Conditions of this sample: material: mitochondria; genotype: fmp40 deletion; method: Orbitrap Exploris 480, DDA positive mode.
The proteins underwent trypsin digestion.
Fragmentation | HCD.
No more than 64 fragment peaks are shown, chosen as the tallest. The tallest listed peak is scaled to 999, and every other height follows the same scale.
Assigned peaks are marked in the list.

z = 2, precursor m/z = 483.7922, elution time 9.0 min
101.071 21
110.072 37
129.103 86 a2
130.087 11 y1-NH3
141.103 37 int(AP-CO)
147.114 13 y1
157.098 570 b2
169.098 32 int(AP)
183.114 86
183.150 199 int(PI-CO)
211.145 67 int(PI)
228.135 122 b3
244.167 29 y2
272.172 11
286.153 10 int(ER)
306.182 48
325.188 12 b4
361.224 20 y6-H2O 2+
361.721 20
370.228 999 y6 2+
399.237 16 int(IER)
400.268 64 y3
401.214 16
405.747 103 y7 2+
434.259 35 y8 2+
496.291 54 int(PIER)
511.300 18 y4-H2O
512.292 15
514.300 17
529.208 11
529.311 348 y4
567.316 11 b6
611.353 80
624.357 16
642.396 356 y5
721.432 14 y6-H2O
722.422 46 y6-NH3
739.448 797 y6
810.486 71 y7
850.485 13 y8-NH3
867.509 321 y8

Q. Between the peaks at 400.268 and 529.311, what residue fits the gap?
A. With a residue mass of 129.043, glutamate (E) matches the gap of 129.043.

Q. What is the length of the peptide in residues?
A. 9 residues in total.

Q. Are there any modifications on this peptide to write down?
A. No modification to report.

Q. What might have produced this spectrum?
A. VGAPIERPK
Reliability: confident, 99%
Other possibilities: none found